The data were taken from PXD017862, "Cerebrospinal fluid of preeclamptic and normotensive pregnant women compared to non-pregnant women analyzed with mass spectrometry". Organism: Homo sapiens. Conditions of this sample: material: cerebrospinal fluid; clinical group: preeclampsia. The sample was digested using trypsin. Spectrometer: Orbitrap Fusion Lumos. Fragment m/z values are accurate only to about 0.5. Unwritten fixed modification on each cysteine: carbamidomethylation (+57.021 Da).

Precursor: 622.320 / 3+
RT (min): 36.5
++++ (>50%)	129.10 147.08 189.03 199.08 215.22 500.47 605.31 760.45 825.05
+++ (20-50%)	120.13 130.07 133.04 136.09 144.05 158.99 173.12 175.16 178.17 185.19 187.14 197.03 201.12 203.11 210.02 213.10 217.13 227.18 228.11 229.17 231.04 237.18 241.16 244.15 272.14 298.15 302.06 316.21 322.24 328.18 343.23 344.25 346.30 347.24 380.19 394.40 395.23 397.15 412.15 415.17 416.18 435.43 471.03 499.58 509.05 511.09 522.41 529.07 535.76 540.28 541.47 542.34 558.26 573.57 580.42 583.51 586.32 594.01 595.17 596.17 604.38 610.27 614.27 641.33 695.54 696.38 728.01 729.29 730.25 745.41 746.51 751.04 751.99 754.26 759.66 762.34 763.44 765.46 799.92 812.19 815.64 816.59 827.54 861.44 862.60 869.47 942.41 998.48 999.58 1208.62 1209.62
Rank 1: EIPMSVPEISSSQHPVK (secure, 98%)
Theoretical neutral mass: 1863.9400 Da
Explained intensity: 19%
Bond coverage: 6 of 16
Protein match: Plexin domain-containing protein 1 (PLXDC1, Q8IUK5)
Position in protein: 237-253
Taxon: Homo sapiens
Annotated peaks: y1 at 147.08; y3 at 343.23; y8 at 869.47; y8++ at 435.43; y11 at 1208.62; y11++ at 605.31; y15++ at 812.19; b5 at 558.26; b14++ at 762.34; y1-H2O at 129.10; b5-H2O at 540.28; a2 at 215.22; y11 isotope at 1209.62